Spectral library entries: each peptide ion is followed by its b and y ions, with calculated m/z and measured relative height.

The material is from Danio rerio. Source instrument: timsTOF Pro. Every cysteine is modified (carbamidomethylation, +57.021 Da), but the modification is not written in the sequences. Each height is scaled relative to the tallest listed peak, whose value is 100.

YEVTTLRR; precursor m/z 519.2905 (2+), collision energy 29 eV
{293.113, 100} [b2]
{331.220, 28} [y2]
{392.182, 36} [b3]
{444.304, 26} [y3]
{493.229, 41} [b4]
{545.352, 57} [y4]
{594.277, 6} [b5]
{646.399, 54} [y5]
{707.361, 15} [b6]
{745.468, 40} [y6]
{863.462, 30} [b7]
{874.510, 43} [y7]

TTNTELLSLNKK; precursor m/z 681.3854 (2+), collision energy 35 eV
{275.208, 86} [y2]
{317.146, 33} [b3]
{389.251, 62} [y3]
{418.193, 50} [b4]
{502.335, 14} [y4]
{547.236, 100} [b5]
{589.367, 92} [y5]
{702.451, 47} [y6]
{815.535, 58} [y7]
{944.578, 28} [y8]
{1159.668, 56} [y10]

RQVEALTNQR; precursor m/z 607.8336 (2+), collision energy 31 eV
{285.167, 11} [b2]
{303.178, 47} [y2]
{384.235, 26} [b3]
{417.220, 35} [y3]
{513.278, 93} [b4]
{518.268, 45} [y4]
{584.315, 100} [b5]
{631.352, 51} [y5]
{697.399, 10} [b6]
{702.389, 47} [y6]
{798.447, 35} [b7]
{831.432, 47} [y7]
{912.490, 42} [b8]
{930.500, 43} [y8]
{1040.548, 11} [b9]
{1058.559, 9} [y9]

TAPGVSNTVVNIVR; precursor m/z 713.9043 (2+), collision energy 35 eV
{175.119, 70} [y1]
{270.145, 25} [b3]
{274.187, 43} [y2]
{327.166, 50} [b4]
{387.271, 41} [y3]
{426.235, 45} [b5]
{501.314, 83} [y4]
{513.267, 23} [b6]
{600.383, 100} [y5]
{627.310, 22} [b7]
{699.451, 89} [y6]
{728.357, 21} [b8]
{800.499, 64} [y7]
{827.426, 20} [b9]
{914.542, 87} [y8]
{926.494, 16} [b10]
{1001.574, 99} [y9]
{1040.537, 24} [b11]
{1100.642, 24} [y10]
{1157.664, 32} [y11]
{1254.716, 31} [y12]

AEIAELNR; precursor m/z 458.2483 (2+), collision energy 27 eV
{201.087, 8} [b2]
{289.162, 20} [y2]
{314.171, 44} [b3]
{385.208, 13} [b4]
{402.246, 46} [y3]
{514.251, 23} [b5]
{531.289, 74} [y4]
{602.326, 100} [y5]
{715.410, 57} [y6]
{741.378, 9} [b7]
{844.452, 8} [y7]

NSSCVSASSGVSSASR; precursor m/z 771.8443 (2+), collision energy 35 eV
{289.114, 24} [b3]
{333.188, 26} [y3]
{420.220, 32} [y4]
{449.145, 71} [b4]
{507.252, 29} [y5]
{548.213, 55} [b5]
{606.321, 25} [y6]
{635.245, 12} [b6]
{663.342, 69} [y7]
{706.282, 25} [b7]
{750.374, 100} [y8]
{793.315, 11} [b8]
{837.406, 48} [y9]
{908.443, 14} [y10]
{995.475, 47} [y11]
{1036.436, 12} [b11]
{1094.544, 42} [y12]
{1254.574, 14} [y13]

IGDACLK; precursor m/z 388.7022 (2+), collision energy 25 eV
{260.197, 14} [y2]
{357.177, 19} [b4]
{420.228, 14} [y3]
{491.265, 19} [y4]
{517.208, 4} [b5]
{606.292, 10} [y5]
{663.313, 100} [y6]

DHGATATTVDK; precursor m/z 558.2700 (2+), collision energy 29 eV
{253.093, 52} [b2]
{262.140, 10} [y2]
{310.115, 100} [b3]
{361.208, 54} [y3]
{381.152, 15} [b4]
{462.256, 59} [y4]
{482.199, 40} [b5]
{553.237, 36} [b6]
{563.304, 28} [y5]
{634.341, 55} [y6]
{654.284, 37} [b7]
{735.388, 20} [y7]
{755.332, 23} [b8]
{806.425, 47} [y8]
{854.400, 8} [b9]
{863.447, 71} [y9]
{969.427, 17} [b10]

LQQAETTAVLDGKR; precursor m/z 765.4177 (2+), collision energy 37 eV
{242.150, 50} [b2]
{360.235, 100} [y3]
{370.208, 88} [b3]
{441.246, 28} [b4]
{475.262, 45} [y4]
{570.288, 22} [b5]
{588.346, 65} [y5]
{671.336, 17} [b6]
{687.415, 13} [y6]
{758.452, 43} [y7]
{772.384, 36} [b7]
{843.421, 13} [b8]
{859.500, 37} [y8]
{960.547, 49} [y9]
{1089.590, 15} [y10]
{1160.627, 25} [y11]
{1288.686, 13} [y12]

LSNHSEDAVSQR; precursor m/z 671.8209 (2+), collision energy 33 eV
{390.210, 100} [y3]
{452.225, 45} [b4]
{489.278, 37} [y4]
{539.257, 21} [b5]
{560.315, 36} [y5]
{668.300, 11} [b6]
{675.342, 38} [y6]
{783.327, 22} [b7]
{804.385, 54} [y7]
{854.364, 31} [b8]
{891.417, 57} [y8]
{953.432, 47} [b9]
{1028.476, 11} [y9]
{1142.518, 9} [y10]
{1229.551, 9} [y11]

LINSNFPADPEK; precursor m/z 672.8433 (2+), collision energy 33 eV
{227.175, 21} [b2]
{276.155, 5} [y2]
{341.218, 21} [b3]
{373.208, 72} [y3]
{428.250, 4} [b4]
{488.235, 34} [y4]
{542.293, 18} [b5]
{559.272, 11} [y5]
{656.325, 100} [y6]
{689.362, 11} [b6]
{803.393, 36} [y7]
{917.436, 42} [y8]
{1004.468, 24} [y9]
{1118.511, 24} [y10]
{1231.595, 4} [y11]

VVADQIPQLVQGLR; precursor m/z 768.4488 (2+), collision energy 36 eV
{199.144, 16} [b2]
{270.181, 10} [b3]
{288.203, 2} [y2]
{345.224, 8} [y3]
{385.208, 44} [b4]
{473.283, 20} [y4]
{513.267, 28} [b5]
{572.352, 12} [y5]
{626.351, 67} [b6]
{685.436, 6} [y6]
{723.404, 2} [b7]
{813.494, 7} [y7]
{851.462, 3} [b8]
{910.547, 100} [y8]
{964.546, 11} [b9]
{1023.631, 21} [y9]
{1063.615, 7} [b10]
{1151.690, 5} [y10]
{1191.673, 2} [b11]
{1266.716, 4} [y11]
{1337.754, 3} [y12]

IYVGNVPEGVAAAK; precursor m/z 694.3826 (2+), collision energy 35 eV
{277.155, 100} [b2]
{289.187, 12} [y3]
{360.224, 45} [y4]
{376.223, 37} [b3]
{433.245, 13} [b4]
{516.314, 11} [y6]
{547.287, 31} [b5]
{645.357, 13} [y7]
{646.356, 14} [b6]
{742.409, 99} [y8]
{743.409, 27} [b7]
{841.478, 14} [y9]
{929.473, 11} [b9]
{955.521, 5} [y10]
{1012.542, 42} [y11]
{1111.611, 8} [y12]